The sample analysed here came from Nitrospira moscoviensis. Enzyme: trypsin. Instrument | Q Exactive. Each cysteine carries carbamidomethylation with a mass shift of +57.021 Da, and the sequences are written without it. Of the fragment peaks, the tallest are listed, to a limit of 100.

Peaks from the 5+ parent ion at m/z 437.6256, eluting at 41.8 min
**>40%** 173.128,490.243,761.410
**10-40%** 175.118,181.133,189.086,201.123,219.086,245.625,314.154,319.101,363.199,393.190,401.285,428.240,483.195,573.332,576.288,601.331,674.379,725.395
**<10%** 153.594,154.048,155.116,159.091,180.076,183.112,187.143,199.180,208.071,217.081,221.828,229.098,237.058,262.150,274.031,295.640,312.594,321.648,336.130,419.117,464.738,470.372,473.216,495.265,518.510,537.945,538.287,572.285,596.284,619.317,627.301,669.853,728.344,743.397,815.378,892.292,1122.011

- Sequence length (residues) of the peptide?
  The peptide is 19 residues long.

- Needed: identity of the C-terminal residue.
  Residue: arginine (R).

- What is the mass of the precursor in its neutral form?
  Subtract 1.00728 from the m/z and multiply the result by 5: 2183.092 Da.

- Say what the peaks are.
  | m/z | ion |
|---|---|
| 175.118 | y1 +R |
| 262.150 | y2 +S |
| 393.190 | y3 +M |
| 490.243 | y4 +P |
| 245.625 | y4 2+ |
| 627.301 | y5 +H |
| 314.154 | y5 2+ |
| 728.344 | y6 +T |
| 815.378 | y7 +S |
| 464.738 | y8 2+ +L |
| 537.945 | y14 3+ |
| 576.288 | y15 3+ +D |
| 201.123 | b2 +LS |
| 572.285 | b10 2+ |
| 473.216 | y4-NH3 |
| 183.112 | b2-H2O |
| 173.128 | a2 |
| 189.086 | int. ST |
| 217.081 | int. SE |
| 229.098 | int. PM |

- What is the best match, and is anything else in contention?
  LSEKDEGRVELLSTHPMSR
Confidence in the match: almost certain, 99%
Lower-ranked matches: none found
Probable second peptide in the scan: ISTGDLLR (2+, m/z 437.75): y3 401.285, y5 573.332, y6 674.379, y7 761.410